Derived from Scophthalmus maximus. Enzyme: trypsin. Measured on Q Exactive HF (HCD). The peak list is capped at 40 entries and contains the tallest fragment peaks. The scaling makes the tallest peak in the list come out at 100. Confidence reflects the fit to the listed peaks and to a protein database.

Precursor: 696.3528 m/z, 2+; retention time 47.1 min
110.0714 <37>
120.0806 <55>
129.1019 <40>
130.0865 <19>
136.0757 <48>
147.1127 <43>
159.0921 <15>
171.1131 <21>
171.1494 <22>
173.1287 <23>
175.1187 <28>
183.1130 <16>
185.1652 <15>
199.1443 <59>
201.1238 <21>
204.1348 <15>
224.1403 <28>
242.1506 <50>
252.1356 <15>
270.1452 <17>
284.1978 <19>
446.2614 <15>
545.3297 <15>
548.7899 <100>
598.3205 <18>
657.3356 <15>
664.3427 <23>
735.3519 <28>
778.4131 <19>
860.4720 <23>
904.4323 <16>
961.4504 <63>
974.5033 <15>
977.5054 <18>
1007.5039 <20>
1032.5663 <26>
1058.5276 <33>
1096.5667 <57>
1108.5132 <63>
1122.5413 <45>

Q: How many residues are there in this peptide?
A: The peptide is 13 residues long.

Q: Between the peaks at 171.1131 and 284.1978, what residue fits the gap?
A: Taking the difference yields 113.0847, in agreement with leucine or isoleucine (L/I), residue mass 113.0841.

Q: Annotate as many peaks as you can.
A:
147.1127	y1+ +K
204.1348	y2+ +G
904.4323	y8+
961.4504	y9+ +G
1108.5132	y10+ +F
171.1131	b2+ +IG
284.1978	b3+ +I
129.1019	y1-H2O+
130.0865	y1-NH3+
120.0806	immonium F

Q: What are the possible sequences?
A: IGIFGEEEDVVGK [fairly confident]

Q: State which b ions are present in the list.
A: b2 and b3.